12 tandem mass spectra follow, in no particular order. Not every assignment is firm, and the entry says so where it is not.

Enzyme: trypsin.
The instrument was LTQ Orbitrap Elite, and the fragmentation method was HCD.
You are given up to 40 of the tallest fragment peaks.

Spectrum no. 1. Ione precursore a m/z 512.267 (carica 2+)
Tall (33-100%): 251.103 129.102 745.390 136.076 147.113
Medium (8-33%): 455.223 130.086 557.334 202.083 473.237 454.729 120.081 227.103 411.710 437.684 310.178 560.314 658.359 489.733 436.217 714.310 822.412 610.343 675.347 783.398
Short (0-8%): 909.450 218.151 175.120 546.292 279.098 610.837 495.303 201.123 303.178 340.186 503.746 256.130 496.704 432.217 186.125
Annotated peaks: 175.120 y1 | 303.178 y2 | 432.217 y3 | 560.314 y4 | 675.347 y5 | 822.412 y6 | 411.710 y6++ | 909.450 y7 | 455.223 y7++ | 201.123 b2 | 120.081 imm. F
Candidate peptides: {"LSFDKEQR selected as M+1": "almost certain"}
Chemical formula: C44H71N13O15
Share of listed intensity explained: 18%

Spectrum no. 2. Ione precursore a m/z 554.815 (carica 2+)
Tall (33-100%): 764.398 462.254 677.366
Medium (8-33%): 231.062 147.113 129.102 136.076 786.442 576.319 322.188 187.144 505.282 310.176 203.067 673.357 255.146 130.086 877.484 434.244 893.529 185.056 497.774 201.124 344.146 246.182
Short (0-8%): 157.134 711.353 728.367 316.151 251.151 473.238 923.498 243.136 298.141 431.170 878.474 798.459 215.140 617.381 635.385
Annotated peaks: 147.113 y1 | 310.176 y2 | 473.238 y3 | 673.357 y5 | 786.442 y6 | 923.498 y7 | 462.254 y7++ | 497.774 y8++ | 322.188 b3 | 635.385 b6 | 798.459 b7 | 129.102 y1-H2O | 130.086 y1-NH3 | 617.381 b6-H2O | 157.134 a2 | 136.076 imm. Y
Candidate peptides: {"LAHLTVYYK selected as M+1": "almost certain"}
Chemical formula: C54H82N12O13
Share of listed intensity explained: 39%

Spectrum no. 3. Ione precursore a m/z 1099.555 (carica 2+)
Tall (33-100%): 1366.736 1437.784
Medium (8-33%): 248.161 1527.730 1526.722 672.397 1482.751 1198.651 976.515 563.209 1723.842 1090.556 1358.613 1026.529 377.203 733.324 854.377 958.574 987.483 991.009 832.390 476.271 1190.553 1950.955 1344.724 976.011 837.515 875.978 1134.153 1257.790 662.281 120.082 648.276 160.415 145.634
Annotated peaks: no ion series assigned
Candidate peptides: no reliable match

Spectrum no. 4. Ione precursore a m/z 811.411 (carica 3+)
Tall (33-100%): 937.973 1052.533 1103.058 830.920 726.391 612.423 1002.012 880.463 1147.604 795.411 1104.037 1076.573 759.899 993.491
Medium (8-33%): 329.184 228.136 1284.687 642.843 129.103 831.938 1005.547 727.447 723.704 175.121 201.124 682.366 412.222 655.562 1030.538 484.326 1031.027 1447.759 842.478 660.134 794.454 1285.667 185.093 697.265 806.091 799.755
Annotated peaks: 175.121 y1 | 484.326 y4 | 612.423 y5 | 727.447 y6 | 842.478 y7 | 1005.547 y8 | 1076.573 y9 | 1147.604 y10 | 1284.687 y11 | 642.843 y11++ | 1447.759 y12 | 228.136 b3 | 329.184 b4
Candidate peptides: {"AGVTAQ(deam)DVAAVYHAAYDDKPLVR selected as M+1": "about even", "AGVTAQDVAAVYHAAYDDKPLVR selected as M+2": "less likely"}

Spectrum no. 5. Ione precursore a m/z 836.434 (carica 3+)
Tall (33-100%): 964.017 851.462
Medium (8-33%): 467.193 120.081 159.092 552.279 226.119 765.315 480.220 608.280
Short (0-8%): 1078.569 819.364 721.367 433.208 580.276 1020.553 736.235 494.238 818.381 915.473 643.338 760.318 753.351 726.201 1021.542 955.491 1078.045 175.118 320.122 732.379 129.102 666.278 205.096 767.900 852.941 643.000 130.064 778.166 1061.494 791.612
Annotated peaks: 175.118 y1 | 851.462 y15++ | 915.473 y16++ | 964.017 y17++ | 1020.553 y18++ | 205.096 b2 | 467.193 b4 | 580.276 b5 | 955.491 y17-NH3++ | 552.279 a5 | 226.119 int PQ | 320.122 int GFD | 433.208 int GFDL | 120.081 imm. F
Candidate peptides: {"FGFDLPQPAGQQVLNSRPEHIR selected as M+1": "highly likely"}
Chemical formula: C112H172N34O32
Share of listed intensity explained: 61%

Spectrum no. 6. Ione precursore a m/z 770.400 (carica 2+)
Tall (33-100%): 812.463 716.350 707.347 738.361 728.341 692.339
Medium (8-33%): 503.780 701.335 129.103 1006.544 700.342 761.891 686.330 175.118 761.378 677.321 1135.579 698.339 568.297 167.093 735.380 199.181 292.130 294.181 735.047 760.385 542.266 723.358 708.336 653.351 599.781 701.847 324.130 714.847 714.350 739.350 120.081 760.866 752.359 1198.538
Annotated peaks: 175.118 y1 | 812.463 y8 | 1006.544 y9 | 503.780 y9++ | 1135.579 y10 | 568.297 y10++ | 653.351 y12++ | 292.130 b3 | 728.341 b6 | 700.342 a6 | 761.891 prec-NH3++
Candidate peptides: {"AYGIEH(cam)PEAGVALR": "about even"}

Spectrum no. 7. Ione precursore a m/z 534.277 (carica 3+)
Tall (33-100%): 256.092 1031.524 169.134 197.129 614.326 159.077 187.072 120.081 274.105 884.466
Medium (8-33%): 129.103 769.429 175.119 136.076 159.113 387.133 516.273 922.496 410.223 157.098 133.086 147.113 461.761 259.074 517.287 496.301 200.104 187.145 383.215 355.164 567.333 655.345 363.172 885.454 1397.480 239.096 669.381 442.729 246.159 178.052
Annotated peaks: 175.119 y1 | 246.159 y2 | 383.215 y3 | 496.301 y4 | 567.333 y5 | 769.429 y7 | 884.466 y8 | 442.729 y8++ | 1031.524 y9 | 516.273 y9++ | 614.326 y11++ | 187.072 b2 | 274.105 b3 | 655.345 y12-NH3++ | 256.092 b3-H2O | 355.164 b4-H2O | 159.077 a2 | 169.134 int VP-CO | 197.129 int VP | 120.081 imm. F
Candidate peptides: {"DASVPVFDTTAIHAR selected as M+1": "almost certain"}
Chemical formula: C70H110N20O23
Share of listed intensity explained: 68%

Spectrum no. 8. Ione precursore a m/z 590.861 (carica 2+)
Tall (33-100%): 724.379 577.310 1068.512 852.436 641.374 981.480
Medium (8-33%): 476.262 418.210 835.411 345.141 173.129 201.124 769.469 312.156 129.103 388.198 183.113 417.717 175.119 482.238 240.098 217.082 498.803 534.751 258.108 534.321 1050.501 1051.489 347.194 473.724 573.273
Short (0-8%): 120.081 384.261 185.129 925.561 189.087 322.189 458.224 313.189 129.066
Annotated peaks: 175.119 y1 | 641.374 y7 | 769.469 y8 | 925.561 y10 | 498.803 y11++ | 534.321 y12++ | 185.129 b2 | 313.189 b4
Candidate peptides: {"LAAGVKPAGLGAR": "highly likely"}
Chemical formula: C52H93N17O14
Share of listed intensity explained: 15%

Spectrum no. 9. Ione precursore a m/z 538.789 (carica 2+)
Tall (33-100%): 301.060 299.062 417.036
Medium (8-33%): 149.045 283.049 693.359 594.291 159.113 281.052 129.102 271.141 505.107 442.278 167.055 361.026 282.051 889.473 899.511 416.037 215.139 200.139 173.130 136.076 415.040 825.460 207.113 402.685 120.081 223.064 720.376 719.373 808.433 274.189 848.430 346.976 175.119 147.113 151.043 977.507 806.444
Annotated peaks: 147.113 y1 | 594.291 y6 | 693.359 y7 | 806.444 y8 | 977.507 y10 | 271.141 b3 | 129.102 a2 | 120.081 imm. F
Candidate peptides: {"VGNLVGN(deam)GAFK": "highly likely"}
Chemical formula: C48H77N13O15
Share of listed intensity explained: 18%

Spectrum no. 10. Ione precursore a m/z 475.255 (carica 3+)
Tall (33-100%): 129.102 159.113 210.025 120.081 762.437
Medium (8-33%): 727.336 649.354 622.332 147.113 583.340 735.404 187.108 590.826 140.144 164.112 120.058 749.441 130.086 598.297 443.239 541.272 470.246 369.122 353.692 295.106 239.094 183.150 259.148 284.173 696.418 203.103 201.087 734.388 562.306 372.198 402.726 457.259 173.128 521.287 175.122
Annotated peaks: 147.113 y1 | 284.173 y2 | 470.246 y3 | 583.340 y4 | 696.418 y5 | 541.272 b5 | 598.297 b6 | 727.336 b7 | 129.102 y1-H2O | 130.086 y1-NH3
Candidate peptides: {"RTPADGEILWHK selected as M+1": "almost certain"}
Chemical formula: C64H99N19O18
Share of listed intensity explained: 32%

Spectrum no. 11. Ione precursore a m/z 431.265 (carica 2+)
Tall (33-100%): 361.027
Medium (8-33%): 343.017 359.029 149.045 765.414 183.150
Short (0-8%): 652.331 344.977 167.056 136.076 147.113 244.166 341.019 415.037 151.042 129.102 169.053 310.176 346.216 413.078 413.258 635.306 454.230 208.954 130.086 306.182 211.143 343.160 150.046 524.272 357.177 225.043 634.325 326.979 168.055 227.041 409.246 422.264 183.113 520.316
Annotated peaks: 147.113 y1 | 244.166 y2 | 520.316 y4 | 129.102 y1-H2O | 130.086 y1-NH3 | 136.076 imm. Y
Candidate peptides: {"QVIYLPK selected as M+1": "about even"}

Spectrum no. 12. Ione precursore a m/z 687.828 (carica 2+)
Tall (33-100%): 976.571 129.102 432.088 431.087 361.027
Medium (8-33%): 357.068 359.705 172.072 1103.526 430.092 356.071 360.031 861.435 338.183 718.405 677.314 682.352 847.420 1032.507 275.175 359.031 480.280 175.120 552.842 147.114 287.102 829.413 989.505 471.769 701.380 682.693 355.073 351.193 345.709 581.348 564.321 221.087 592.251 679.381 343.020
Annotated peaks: 147.114 y1 | 677.314 y6 | 861.435 y8 | 989.505 y9 | 172.072 b2 | 287.102 b3 | 129.102 y1-H2O
Candidate peptides: {"NGN(deam)VQAITQDDAK": "more likely than not", "N(deam)GNVQAITQDDAK": "less likely"}